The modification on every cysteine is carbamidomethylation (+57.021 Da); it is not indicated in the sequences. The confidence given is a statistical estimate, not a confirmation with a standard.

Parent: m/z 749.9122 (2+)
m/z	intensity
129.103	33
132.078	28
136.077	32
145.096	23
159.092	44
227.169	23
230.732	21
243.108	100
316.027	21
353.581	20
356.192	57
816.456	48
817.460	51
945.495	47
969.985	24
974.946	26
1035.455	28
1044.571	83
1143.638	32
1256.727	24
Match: NQLVVEPTLQTTR
Est. probability: 90%
Not ruled out: nothing close
Modified residues: none
Calculated mass: 1497.8151 Da
Precursor error: -3.5 ppm
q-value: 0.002
Observed mass: 1497.810 Da
Order not shown by the fragments: N1-Q2, P7-R13
Peak annotations:
129.103	33	none
132.078	28	none
136.077	32	none
145.096	23	none
159.092	44	none
227.169	23	none
230.732	21	none
243.108	100	b2
316.027	21	none
353.581	20	none
356.192	57	b3
816.456	48	y7
817.460	51	none
945.495	47	y8
969.985	24	none
974.946	26	none
1035.455	28	none
1044.571	83	y9
1143.638	32	y10
1256.727	24	y11

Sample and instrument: Organisms in this study: Escherichia coli and Saccharomyces cerevisiae. Conditions of this sample: material: recombinant Trx-Pol32 RBM (aa 248-264) fusion protein expressed in E. coli; treatment: in vitro kinase reaction with TAP-tagged Cdc5. Peptides were produced with trypsin as the protease. The measurements used Orbitrap Exploris 480 as the mass spectrometer and HCD for fragmentation.